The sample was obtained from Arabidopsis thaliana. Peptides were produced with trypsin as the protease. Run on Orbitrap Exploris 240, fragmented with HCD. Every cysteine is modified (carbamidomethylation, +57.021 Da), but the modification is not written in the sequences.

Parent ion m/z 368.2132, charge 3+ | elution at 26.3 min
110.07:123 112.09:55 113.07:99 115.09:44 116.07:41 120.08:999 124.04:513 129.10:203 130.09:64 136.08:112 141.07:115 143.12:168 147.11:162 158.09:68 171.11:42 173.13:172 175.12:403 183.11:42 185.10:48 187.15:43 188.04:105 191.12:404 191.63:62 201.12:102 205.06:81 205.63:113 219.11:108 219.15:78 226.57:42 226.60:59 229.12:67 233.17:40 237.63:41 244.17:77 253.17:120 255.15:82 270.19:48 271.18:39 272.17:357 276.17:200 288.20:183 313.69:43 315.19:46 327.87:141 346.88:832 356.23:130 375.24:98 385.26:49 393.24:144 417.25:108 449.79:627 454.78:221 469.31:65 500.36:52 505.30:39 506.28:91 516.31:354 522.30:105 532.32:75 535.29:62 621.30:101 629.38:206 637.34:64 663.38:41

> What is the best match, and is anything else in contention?
GM(ox)IRPFLPR
Confidence: 99%

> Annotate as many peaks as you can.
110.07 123 ?
112.09 55 imm. R-NH3
113.07 99 ?
115.09 44 ?
116.07 41 ?
120.08 999 imm. F
124.04 513 ?
129.10 203 ?
130.09 64 ?
136.08 112 ?
141.07 115 b2-CH4SO
143.12 168 ?
147.11 162 ?
158.09 68 y1-NH3
171.11 42 ?
173.13 172 ?
175.12 403 y1
183.11 42 ?
185.10 48 ?
187.15 43 ?
188.04 105 ?
191.12 404 ?
191.63 62 ?
201.12 102 ?
205.06 81 b2
205.63 113 ?
219.11 108 ?
219.15 78 ?
226.57 42 ?
226.60 59 ?
229.12 67 b4-NH3(2+)
233.17 40 ?
237.63 41 b4(2+)
244.17 77 ?
253.17 120 ?
255.15 82 y2-NH3
270.19 48 ?
271.18 39 ?
272.17 357 y2
276.17 200 ?
288.20 183 ?
313.69 43 ?
315.19 46 y5(2+)
327.87 141 ?
346.88 832 prec-CH4SO(3+)
356.23 130 ?
375.24 98 ?
385.26 49 y3
393.24 144 y6(2+)
417.25 108 ?
449.79 627 y7(2+)
454.78 221 ?
469.31 65 ?
500.36 52 ?
505.30 39 ?
506.28 91 ?
516.31 354 ?
522.30 105 ?
532.32 75 y4
535.29 62 ?
621.30 101 ?
629.38 206 y5
637.34 64 ?
663.38 41 ?
Likely also present: KGVAINFVTR (3+), giving y2 276.17, b4 356.23, y3 375.24, b5 469.31, y4 522.30